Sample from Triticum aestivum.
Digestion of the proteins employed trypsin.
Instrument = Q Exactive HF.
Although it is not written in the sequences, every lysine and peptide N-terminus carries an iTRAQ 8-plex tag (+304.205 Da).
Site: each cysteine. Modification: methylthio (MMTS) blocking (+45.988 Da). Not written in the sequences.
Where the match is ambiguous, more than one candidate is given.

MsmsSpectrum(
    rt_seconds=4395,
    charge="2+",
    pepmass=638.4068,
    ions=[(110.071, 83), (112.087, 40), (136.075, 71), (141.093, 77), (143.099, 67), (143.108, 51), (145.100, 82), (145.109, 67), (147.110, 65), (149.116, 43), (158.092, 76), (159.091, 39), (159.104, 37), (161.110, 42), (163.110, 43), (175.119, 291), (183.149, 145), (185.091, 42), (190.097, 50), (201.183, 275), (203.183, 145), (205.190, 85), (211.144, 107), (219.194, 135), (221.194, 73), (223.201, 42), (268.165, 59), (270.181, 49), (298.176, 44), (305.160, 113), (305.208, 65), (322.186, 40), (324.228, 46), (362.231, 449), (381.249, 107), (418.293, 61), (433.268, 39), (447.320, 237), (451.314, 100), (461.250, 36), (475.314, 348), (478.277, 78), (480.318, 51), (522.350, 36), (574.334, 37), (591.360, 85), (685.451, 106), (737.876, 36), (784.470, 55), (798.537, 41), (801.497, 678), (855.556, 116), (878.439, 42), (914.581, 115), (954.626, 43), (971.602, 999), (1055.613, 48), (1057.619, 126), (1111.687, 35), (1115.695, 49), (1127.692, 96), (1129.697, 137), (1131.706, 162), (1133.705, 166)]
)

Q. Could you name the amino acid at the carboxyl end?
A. The residue is arginine (R).

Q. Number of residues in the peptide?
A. It has 9 residues.

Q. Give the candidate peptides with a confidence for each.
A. GLPILGVFR (near certain)

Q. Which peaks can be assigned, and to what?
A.
ion	m/z
R-NH3 immonium	112.087
y_1-NH3	158.092
y_1	175.119
internal LGV	270.181
y_2-NH3	305.160
y_2	322.186
internal LPI	324.228
b_1	362.231
internal PILG	381.249
a_2	447.320
y_4-NH3	461.250
b_2	475.314
y_4	478.277
internal PILGV	480.318
y_5-NH3	574.334
y_5	591.360
b_4	685.451
y_7-NH3	784.470
b_5	798.537
y_7	801.497
b_6	855.556
y_8	914.581
b_7	954.626

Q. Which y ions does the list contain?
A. y1, y2, y4, y5, y7 and y8.

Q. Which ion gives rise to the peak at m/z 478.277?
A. What appears at m/z 478.277 is y_4, namely the last 4 residues (GVFR), charge 1+.